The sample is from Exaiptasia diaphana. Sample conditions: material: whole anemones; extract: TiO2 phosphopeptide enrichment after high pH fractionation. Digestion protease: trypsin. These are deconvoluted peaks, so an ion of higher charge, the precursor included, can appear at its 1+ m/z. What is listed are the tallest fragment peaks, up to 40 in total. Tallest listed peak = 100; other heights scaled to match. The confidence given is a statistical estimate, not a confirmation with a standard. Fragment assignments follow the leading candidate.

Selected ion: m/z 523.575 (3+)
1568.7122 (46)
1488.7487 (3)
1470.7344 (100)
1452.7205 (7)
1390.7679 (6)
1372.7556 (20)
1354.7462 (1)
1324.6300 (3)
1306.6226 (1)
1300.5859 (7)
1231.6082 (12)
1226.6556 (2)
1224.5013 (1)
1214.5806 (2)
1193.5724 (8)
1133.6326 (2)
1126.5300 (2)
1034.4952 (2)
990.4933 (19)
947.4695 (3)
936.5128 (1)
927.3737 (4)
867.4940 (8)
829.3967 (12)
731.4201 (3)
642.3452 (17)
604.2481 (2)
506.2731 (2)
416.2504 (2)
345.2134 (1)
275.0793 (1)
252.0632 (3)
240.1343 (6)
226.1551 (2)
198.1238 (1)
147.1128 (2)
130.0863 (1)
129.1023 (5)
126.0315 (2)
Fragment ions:
y1: 147.1128
y3: 345.2134
y4: 416.2504
y6: 642.3452
y8: 867.4940
y9: 1034.4952
b2: 240.1343
b7: 927.3737
b10: 1224.5013
y1-H2O: 129.1023
y1-NH3: 130.0863
y9-H3PO4: 936.5128
y11-H3PO4: 1231.6082
b5-H3PO4: 604.2481
b7-H3PO4: 829.3967
b10-H3PO4: 1126.5300
b12-H3PO4: 1324.6300
parent: 1568.7122
Candidates, best first:
  (-17.03)-QKS(+79.97)KS(+79.97)PKPEAPTK	very high, 99%
Modifications: cyclisation to pyroglutamate on the N-terminus, phosphorylation on S3 and phosphorylation on S5 | Molecular formula: C62H107N17O26P2 | Calculated mass: 1567.7048 Da | Bond coverage: 7 of 12 | Protein match: YTH domain-containing protein (A0A913WZK6) | Taxon: Exaiptasia diaphana | Residues whose order the peaks leave open: Q1-K2, S3-K4, P6-K7, P8-E9, P11-T12